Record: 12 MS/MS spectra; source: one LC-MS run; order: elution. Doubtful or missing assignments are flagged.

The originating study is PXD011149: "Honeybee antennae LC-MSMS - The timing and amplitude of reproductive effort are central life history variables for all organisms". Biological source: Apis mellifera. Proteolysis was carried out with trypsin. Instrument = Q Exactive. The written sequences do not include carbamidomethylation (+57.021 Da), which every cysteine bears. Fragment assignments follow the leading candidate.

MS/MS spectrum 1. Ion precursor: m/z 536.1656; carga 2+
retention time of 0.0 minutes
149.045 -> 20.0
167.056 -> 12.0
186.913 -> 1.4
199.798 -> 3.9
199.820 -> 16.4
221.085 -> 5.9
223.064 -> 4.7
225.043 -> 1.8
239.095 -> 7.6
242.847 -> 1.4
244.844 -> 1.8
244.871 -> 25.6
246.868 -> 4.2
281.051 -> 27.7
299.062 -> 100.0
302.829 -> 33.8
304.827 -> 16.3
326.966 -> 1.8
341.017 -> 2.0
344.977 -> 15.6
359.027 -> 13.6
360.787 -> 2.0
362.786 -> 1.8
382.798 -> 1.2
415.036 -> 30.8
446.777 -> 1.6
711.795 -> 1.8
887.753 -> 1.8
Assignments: none
Likeliest peptide: unidentified

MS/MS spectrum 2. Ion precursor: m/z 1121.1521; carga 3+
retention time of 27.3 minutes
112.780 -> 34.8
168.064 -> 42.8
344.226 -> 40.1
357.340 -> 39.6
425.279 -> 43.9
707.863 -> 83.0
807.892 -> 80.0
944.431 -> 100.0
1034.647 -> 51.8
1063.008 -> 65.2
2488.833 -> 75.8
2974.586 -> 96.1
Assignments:
mz,ion
944.43,y8
807.89,y14^2+
Likeliest peptide: SDDTTSTSAADDAPPGEEPPPHELPPTDEETR, 0.60; else something unlisted, 0.40

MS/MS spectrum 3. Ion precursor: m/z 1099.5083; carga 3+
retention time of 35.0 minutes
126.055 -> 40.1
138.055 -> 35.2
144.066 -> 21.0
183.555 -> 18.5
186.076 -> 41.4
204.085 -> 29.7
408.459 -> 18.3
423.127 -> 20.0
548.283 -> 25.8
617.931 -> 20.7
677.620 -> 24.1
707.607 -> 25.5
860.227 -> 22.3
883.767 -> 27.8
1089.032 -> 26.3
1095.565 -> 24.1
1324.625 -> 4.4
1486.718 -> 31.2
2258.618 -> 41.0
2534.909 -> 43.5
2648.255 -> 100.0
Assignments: none
Likeliest peptide: none found

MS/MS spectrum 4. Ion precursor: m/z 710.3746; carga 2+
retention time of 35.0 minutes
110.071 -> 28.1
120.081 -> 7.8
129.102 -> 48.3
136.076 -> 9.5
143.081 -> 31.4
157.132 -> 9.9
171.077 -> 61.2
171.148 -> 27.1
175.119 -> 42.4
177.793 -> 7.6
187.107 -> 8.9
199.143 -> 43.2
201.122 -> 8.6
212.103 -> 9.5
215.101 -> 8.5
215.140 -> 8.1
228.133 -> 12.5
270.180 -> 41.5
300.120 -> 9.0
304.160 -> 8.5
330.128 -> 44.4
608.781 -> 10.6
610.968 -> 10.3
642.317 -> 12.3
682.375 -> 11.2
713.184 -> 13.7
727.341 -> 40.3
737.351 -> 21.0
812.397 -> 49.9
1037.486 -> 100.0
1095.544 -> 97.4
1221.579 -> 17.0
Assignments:
mz,ion
175.12,y1
1037.49,y8
199.14,b2
270.18,b3
171.15,a2
136.08,immonium Y
Likeliest peptide: VVALPSQNCLYR, 0.70; else something unlisted, 0.30

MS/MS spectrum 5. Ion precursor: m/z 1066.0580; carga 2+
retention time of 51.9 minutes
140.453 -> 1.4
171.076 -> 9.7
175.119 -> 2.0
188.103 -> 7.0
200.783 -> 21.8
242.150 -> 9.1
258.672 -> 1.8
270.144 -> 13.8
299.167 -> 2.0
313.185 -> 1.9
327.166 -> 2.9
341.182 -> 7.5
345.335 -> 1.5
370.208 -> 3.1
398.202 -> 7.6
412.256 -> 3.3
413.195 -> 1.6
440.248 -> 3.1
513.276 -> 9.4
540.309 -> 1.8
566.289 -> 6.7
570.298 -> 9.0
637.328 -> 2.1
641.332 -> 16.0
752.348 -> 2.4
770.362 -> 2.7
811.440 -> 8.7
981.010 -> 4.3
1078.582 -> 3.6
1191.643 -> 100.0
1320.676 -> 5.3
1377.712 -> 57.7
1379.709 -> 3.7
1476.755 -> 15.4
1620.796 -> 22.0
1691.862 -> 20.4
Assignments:
mz,ion
1191.64,y10
1320.68,y11
1476.76,y12
313.19,b3
811.44,b7
637.33,b6-H2O
513.28,int. VQRE
Likeliest peptide: QALDVQRETHIHRSESPK, 0.25; else something unlisted, 0.75

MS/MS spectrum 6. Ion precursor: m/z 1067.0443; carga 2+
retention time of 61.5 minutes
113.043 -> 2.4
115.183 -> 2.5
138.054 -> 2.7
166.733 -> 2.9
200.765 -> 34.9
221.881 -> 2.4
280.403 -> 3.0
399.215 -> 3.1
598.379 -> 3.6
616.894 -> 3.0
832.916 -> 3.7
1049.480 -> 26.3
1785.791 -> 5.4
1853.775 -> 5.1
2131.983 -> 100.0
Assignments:
mz,ion
1049.48,y8
Likeliest peptide: (pyro)-QLDLLLEYIEMKEEVER, 0.40; else something unlisted, 0.60

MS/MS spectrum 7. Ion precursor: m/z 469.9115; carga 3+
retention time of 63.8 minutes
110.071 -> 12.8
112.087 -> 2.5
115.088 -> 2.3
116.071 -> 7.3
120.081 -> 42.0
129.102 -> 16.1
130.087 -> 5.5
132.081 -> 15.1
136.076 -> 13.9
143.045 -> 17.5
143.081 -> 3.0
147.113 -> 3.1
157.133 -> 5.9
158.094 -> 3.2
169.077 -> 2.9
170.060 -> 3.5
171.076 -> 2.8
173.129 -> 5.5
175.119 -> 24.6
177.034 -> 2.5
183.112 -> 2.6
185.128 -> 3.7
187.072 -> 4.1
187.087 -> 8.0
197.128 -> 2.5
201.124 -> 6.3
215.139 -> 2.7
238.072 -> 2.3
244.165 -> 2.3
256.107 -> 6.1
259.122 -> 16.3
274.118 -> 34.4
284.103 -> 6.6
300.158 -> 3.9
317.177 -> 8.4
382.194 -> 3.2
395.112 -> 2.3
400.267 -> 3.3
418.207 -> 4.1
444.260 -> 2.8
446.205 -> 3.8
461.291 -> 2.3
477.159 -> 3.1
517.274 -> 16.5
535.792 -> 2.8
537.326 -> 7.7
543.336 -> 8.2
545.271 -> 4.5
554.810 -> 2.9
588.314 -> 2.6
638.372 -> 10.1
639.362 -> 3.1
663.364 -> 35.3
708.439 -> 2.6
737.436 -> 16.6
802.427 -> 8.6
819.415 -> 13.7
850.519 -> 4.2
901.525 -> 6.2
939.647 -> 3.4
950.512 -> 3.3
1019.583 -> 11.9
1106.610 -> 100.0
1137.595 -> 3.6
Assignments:
mz,ion
175.12,y1
663.36,y5
1019.58,y8
1106.61,y9
158.09,y1-NH3
802.43,y6-NH3
901.53,y7-NH3
284.10,b2-H2O
274.12,a2
173.13,int. TV-CO
183.11,int. TV-H2O
201.12,int. TV
112.09,immonium R-NH3
120.08,immonium F
Likeliest peptide: DWSTVRPMFLR, 0.35; else something unlisted, 0.65

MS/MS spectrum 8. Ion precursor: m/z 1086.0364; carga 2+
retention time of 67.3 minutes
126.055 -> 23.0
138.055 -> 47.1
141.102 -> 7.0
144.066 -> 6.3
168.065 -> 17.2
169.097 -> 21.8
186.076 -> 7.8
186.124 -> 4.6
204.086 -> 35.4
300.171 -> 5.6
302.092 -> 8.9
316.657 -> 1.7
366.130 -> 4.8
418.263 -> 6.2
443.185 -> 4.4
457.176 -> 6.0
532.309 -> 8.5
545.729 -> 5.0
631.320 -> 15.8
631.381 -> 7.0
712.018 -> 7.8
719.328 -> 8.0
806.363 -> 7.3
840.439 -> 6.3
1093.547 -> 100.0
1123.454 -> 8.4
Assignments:
mz,ion
418.26,y4
532.31,y5
631.38,y6
1093.55,y10
366.13,int. YSD
Likeliest peptide: LMPAFSTSSGVPYSDVNLGTK, 0.60; else something unlisted, 0.40

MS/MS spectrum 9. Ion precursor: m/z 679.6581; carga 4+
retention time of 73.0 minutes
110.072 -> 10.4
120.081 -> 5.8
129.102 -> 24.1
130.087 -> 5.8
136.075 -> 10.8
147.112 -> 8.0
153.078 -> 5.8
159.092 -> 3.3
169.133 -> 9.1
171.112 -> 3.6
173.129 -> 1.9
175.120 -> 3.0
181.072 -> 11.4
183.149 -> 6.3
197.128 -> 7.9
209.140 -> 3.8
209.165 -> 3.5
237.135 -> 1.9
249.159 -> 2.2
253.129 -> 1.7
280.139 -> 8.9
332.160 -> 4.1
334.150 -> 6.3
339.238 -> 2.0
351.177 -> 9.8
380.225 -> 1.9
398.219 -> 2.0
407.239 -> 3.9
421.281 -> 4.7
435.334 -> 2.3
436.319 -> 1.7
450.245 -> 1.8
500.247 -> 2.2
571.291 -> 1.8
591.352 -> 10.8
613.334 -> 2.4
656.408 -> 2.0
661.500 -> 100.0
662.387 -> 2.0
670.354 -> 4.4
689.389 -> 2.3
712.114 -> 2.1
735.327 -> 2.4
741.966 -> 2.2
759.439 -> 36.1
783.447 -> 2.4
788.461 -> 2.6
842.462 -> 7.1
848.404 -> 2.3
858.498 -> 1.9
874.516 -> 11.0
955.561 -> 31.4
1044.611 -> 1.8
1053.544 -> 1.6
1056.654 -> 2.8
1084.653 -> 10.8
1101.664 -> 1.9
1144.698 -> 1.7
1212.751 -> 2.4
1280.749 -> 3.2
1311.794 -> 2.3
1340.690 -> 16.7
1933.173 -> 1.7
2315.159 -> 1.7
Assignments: none
Likeliest peptide: none found

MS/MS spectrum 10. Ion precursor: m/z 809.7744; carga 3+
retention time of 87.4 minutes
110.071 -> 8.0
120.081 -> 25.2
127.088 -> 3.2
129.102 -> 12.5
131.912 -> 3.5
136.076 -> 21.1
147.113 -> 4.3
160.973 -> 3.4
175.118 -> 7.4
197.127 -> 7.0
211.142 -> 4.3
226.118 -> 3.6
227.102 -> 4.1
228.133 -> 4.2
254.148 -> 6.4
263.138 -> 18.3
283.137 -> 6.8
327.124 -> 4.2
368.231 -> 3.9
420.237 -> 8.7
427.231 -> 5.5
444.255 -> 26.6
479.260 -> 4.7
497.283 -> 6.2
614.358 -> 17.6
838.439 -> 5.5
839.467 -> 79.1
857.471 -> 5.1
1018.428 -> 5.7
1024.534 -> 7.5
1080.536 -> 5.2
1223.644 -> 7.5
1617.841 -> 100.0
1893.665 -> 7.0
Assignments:
mz,ion
175.12,y1
444.26,y4
614.36,y6
839.47,y8
420.24,y8^2+
427.23,y4-NH3
254.15,b3-H2O
211.14,int. LP
226.12,int. PQ
283.14,int. NAP
136.08,immonium Y
Likeliest peptide: ASLPPNYALTVLYNAPQGIPTAR, 0.60; else something unlisted, 0.40

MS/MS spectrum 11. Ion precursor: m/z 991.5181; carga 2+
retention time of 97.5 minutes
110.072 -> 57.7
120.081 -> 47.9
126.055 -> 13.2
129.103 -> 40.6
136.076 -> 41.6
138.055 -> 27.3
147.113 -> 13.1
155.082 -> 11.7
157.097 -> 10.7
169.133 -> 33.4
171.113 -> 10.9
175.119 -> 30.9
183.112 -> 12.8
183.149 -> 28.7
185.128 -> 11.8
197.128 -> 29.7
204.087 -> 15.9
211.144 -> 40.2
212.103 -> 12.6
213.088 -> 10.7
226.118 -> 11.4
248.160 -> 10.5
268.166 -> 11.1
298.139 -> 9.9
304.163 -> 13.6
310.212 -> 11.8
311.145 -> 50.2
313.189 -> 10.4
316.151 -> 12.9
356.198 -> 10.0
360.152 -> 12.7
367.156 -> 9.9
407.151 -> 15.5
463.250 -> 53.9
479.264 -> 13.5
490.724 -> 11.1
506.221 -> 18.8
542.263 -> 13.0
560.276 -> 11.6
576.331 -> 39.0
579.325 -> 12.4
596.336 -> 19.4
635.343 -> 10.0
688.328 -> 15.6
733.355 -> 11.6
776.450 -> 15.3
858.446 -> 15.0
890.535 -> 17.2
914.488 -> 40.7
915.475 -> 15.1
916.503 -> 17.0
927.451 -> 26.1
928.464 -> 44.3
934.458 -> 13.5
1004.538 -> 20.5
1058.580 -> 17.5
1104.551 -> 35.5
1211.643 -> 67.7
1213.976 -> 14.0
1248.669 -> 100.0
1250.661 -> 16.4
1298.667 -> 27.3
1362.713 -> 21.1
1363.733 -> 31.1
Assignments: none
Likeliest peptide: no reliable match

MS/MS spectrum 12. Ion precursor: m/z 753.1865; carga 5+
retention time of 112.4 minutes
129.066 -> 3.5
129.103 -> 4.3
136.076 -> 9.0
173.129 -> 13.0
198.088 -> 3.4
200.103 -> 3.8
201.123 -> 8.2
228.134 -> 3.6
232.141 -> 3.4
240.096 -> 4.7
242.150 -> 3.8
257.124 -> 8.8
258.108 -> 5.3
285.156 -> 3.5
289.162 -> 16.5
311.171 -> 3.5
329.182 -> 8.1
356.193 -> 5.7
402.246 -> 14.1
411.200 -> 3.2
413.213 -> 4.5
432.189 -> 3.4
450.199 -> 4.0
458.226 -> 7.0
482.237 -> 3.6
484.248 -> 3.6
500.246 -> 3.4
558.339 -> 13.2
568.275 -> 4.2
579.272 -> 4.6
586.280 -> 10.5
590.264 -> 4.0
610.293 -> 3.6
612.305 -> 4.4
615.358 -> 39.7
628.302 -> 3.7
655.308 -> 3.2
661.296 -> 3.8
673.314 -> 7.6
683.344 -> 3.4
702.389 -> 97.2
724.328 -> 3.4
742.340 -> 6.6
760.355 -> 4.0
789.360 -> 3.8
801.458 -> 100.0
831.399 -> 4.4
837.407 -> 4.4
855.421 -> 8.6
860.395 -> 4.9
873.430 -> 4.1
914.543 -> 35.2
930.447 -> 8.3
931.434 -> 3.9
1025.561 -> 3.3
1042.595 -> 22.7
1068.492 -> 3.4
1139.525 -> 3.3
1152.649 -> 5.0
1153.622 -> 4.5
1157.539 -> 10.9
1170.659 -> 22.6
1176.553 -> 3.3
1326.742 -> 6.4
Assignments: none
Likeliest peptide: no confident match